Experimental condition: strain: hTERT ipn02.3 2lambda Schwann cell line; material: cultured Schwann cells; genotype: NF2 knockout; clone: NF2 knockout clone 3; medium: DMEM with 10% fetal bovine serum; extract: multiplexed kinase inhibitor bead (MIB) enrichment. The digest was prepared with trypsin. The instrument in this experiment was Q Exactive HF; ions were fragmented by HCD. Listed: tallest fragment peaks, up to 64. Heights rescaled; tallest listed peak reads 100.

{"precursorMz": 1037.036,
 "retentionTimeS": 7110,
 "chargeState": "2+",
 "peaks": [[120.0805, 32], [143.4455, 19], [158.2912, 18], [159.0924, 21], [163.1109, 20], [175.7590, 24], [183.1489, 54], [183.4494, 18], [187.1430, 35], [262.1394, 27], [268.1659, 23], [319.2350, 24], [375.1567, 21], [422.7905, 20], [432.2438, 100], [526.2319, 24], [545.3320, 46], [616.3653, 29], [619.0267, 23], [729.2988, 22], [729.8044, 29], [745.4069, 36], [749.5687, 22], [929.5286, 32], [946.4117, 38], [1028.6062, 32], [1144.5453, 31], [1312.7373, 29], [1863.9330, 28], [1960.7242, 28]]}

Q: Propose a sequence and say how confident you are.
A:
#1 PLGEGC(cam)FGQVVLAEAIGLDK	secure

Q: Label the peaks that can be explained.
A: {"120.0805": "F immonium", "183.1489": "a2+", "262.1394": "y2+", "268.1659": "b3+", "432.2438": "y4+", "545.3320": "y5+", "616.3653": "y6+", "745.4069": "y7+", "929.5286": "y9+", "946.4117": "b9+", "1028.6062": "y10+", "1144.5453": "b11+", "1312.7373": "y13+"}